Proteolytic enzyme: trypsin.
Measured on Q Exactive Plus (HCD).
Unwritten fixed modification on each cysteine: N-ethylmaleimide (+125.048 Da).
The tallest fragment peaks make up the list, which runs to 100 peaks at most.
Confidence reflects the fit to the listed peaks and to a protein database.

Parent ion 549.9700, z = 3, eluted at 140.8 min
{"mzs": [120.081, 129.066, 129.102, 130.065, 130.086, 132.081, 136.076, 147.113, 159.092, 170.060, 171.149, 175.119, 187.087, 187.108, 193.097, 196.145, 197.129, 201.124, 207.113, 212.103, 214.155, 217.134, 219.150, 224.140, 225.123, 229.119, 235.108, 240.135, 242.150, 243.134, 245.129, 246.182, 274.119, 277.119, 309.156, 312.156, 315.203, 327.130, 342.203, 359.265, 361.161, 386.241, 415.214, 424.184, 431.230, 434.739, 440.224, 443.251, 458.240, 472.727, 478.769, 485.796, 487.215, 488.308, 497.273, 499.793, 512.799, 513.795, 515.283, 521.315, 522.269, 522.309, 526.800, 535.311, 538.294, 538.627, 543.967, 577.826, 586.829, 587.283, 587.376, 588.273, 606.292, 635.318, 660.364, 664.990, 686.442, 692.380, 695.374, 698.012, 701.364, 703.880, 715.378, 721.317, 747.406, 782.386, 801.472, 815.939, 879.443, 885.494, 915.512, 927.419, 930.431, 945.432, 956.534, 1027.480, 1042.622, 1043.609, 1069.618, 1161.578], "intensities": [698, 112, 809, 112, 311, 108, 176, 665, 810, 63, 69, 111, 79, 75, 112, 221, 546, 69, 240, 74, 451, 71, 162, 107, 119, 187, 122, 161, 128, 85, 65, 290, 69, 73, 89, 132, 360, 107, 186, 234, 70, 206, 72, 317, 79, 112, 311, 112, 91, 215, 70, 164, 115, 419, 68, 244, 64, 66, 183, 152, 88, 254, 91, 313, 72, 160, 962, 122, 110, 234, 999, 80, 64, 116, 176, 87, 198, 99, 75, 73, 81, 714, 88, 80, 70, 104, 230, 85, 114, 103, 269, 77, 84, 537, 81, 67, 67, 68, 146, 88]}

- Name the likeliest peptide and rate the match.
  1. QLSFEKNDVVELVK [99%]

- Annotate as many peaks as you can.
  147.113 = y1; 246.182 = y2; 359.265 = y3; 488.308 = y4; 587.376 = y5; 686.442 = y6; 801.472 = y7; 915.512 = y8; 1043.609 = y9; 522.309 = y9^2+; 586.829 = y10^2+; 660.364 = y11^2+; 703.880 = y12^2+; 242.150 = b2; 129.102 = y1-H2O; 130.086 = y1-NH3; 513.795 = y9-NH3^2+; 577.826 = y10-H2O^2+; 224.140 = b2-H2O; 225.123 = b2-NH3; 312.156 = b3-NH3; 458.240 = b4-H2O; 587.283 = b5-H2O; 715.378 = b6-H2O; 415.214 = b7-H2O^2+; 945.432 = b8-NH3; 472.727 = b8-H2O^2+; 214.155 = a2; 543.967 = precursor-H2O^3+; 201.124 = internal LS; 207.113 = internal SF-CO; 229.119 = internal VE; 235.108 = internal SF; 243.134 = internal EL; 277.119 = internal FE; 342.203 = internal VEL; 487.215 = internal EKND; 120.081 = imm F
Probable co-eluting peptide: KFRPELNLAPPNDWEAPAK, charge 4, m/z 549.04; its peaks: 315.203 = y3; 386.241 = y4; 515.283 = y5; 701.364 = y6; 885.494 = b7; 930.431 = y8; 1027.480 = y9; 1069.618 = b9